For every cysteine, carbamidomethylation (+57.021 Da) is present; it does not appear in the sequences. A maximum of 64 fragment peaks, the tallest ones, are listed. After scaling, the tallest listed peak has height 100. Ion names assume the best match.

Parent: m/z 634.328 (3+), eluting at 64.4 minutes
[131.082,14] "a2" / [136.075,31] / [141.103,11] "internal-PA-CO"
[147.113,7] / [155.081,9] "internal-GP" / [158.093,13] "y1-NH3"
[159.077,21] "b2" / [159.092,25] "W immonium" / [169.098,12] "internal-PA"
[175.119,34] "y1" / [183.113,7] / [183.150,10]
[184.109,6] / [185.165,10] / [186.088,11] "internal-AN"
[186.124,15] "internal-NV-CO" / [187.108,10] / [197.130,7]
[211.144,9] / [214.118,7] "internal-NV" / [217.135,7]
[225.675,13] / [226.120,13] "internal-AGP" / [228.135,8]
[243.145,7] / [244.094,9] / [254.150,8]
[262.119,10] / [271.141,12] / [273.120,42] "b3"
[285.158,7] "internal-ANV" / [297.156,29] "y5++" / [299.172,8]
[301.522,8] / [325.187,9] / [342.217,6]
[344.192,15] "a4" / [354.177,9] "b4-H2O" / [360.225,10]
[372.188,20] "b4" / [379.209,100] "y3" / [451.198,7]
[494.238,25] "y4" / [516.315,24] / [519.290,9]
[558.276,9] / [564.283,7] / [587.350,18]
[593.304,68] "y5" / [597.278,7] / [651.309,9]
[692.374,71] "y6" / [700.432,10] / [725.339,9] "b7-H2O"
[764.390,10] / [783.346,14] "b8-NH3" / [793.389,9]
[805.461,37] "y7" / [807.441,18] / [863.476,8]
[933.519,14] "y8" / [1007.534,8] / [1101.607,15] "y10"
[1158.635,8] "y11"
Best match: SANVWNAGPAQLVVDGFR
Probability: 99%
Mods: none | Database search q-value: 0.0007 | Protein: Lysyl oxidase family protein (OGH68_17655, A0ABY6IB94) | Organism: Streptomyces peucetius

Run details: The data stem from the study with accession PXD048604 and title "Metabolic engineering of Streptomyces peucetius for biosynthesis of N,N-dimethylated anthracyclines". This one is from Streptomyces peucetius subsp. caesius. Protease: trypsin. Data were collected with HCD fragmentation on Q Exactive HF.